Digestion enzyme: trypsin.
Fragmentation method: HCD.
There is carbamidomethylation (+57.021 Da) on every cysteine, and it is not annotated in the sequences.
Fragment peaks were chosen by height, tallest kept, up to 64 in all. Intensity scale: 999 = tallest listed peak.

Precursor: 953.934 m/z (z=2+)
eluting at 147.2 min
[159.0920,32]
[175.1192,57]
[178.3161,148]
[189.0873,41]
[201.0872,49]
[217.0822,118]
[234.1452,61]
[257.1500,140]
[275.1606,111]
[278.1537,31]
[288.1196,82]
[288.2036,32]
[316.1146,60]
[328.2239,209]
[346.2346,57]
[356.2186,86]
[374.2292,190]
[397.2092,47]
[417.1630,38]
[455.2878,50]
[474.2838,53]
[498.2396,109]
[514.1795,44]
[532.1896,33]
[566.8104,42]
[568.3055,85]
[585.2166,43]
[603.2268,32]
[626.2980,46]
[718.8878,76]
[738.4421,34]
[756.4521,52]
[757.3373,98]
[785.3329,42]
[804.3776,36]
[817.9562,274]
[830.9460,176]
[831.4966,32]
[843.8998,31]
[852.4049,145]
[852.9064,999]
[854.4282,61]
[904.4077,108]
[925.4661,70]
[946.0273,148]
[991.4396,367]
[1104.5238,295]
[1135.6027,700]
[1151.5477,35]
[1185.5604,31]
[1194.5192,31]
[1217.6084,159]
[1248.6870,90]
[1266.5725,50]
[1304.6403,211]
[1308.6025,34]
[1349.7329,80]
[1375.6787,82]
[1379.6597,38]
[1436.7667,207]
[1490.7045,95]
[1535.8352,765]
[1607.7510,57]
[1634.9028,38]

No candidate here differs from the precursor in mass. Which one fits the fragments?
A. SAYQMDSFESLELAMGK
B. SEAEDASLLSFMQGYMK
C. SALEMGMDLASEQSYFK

B
Ion types: b and y; matched: 0 for A, 16 for B and 0 for C.

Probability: 0.99
Peak identities:
  189.09 a2
  217.08 b2
  278.15 y2
  288.12 b3
  316.11 int(AED)
  417.16 b4
  498.24 y4
  514.18 b5-H2O
  532.19 b5
  585.22 b6-H2O
  603.23 b6
  626.30 y5
  757.34 y6
  785.33 b8-H2O
  904.41 y7
  991.44 y8
  1104.52 y9
  1217.61 y10
  1304.64 y11
  1375.68 y12
  1490.70 y13